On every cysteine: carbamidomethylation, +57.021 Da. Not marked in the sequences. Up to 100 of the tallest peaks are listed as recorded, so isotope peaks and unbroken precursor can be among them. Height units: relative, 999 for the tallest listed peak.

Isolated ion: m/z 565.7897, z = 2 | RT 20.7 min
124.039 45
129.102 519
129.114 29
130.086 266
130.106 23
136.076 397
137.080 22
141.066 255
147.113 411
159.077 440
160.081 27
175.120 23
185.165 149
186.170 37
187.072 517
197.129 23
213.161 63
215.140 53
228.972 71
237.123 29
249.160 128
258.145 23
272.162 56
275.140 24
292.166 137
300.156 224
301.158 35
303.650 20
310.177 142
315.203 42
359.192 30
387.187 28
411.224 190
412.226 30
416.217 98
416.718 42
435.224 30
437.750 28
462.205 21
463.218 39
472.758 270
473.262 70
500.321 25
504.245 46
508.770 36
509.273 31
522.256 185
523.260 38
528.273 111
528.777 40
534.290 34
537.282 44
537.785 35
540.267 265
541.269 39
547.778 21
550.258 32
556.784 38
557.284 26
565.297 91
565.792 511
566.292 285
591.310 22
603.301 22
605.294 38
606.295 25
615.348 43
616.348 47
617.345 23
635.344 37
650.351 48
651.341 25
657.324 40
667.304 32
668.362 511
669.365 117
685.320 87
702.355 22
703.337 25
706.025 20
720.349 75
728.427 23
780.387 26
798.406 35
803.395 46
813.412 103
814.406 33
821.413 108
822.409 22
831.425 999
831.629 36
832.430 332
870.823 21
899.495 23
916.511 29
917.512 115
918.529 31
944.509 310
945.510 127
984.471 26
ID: GEIYKETYK (confidence 99%)
Modifications: none
Formula: C52H79N11O17
Precursor error: -0.6 ppm
Intensity explained: 80%
Bond coverage: 8 of 8
Measured neutral mass: 1129.565 Da
Explained peaks: 129.102 y1-H2O+, 130.086 y1-NH3+, 130.106 y1-H2O+ M+1, 136.076 immonium Y, 137.080 immonium Y M+1, 147.113 y1+, 159.077 a2+, 160.081 a2+ M+1, 187.072 b2+, 258.145 int KE, 272.162 a3+, 292.166 y2-H2O+, 300.156 b3+, 301.158 b3+ M+1, 310.177 y2+, 359.192 int KET, 411.224 y3+, 412.226 y3+ M+1, 416.217 y6++, 416.718 y6++ M+1, 435.224 a4+, 463.218 b4+, 472.758 y7++, 473.262 y7++ M+1, 522.256 y4-H2O+, 523.260 y4-H2O+ M+1, 528.273 y8-H2O++, 528.777 y8-H2O++ M+1, 534.290 int EIYK, 537.282 y8++, 537.785 y8++ M+1, 540.267 y4+, 541.269 y4+ M+1, 556.784 prec-H2O++, 557.284 prec-H2O++ M+1, 565.792 prec++, 566.292 prec++ M+1, 591.310 b5+, 650.351 y5-H2O+, 651.341 y5-NH3+, 668.362 y5+, 669.365 y5+ M+1, 703.337 b6-NH3+, 803.395 b7-H2O+, 813.412 y6-H2O+, 814.406 y6-NH3+, 821.413 b7+, 822.409 b7+ M+1, 831.425 y6+, 832.430 y6+ M+1, 944.509 y7+, 945.510 y7+ M+1, 984.471 b8+

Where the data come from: Conditions of this sample: organism: Metallosphaera javensis; material: whole cells; treatment: none (host monoculture). Digestion was done with trypsin. Instrument: Orbitrap Exploris 480; fragmentation: HCD.